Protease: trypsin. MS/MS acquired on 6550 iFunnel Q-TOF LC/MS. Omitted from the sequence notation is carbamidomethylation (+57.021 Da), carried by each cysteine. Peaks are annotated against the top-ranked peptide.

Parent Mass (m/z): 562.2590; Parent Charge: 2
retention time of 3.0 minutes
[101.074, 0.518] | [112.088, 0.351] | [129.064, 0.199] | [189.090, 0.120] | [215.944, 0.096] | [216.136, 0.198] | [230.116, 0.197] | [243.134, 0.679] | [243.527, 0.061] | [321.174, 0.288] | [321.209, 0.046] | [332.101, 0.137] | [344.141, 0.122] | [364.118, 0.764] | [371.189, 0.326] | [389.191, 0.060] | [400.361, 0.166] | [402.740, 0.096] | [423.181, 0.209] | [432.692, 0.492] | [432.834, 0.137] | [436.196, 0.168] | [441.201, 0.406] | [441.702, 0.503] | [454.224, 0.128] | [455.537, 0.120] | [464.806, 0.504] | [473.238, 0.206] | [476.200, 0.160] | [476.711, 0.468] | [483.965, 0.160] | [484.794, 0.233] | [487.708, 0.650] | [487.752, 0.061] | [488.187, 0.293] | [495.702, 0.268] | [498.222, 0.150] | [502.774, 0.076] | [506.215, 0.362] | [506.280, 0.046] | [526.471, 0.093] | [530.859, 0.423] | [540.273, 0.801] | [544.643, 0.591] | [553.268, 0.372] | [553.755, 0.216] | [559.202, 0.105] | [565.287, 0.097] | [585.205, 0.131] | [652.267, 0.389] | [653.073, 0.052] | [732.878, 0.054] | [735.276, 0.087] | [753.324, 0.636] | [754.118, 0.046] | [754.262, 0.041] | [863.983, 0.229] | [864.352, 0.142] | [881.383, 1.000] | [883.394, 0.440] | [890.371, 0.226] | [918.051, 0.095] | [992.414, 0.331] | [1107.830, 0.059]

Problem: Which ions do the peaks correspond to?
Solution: y3+ +SSK 321.174, y4+ +D 436.196, y6+ +SE 652.267, y7+ +T 753.324, y8+ +Q 881.383, y8++ 441.201, b2+ +LE 243.134, b3+ +Q 371.189, b8+ 890.371, y2-H2O+ 216.136, y8-NH3+ 864.352, y9-H2O+ 992.414, b4-H2O+ 454.224, p-NH3++ 553.755

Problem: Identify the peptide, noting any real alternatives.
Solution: LEQTSEDSSK
ID confidence: almost certain, 99%

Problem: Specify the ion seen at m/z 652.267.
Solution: The signal at m/z 652.267 is annotated y6+: the last 6 residues (SEDSSK), charge 1+.

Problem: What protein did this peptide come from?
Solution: 5'-nucleotidase (NT5E, P21589), residues 41 to 50.

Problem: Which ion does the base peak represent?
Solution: m/z 881.383 is labelled y8+, which refers to the last 8 residues (QTSEDSSK), charge 1+.

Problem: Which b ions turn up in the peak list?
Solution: b2, b3 and b8.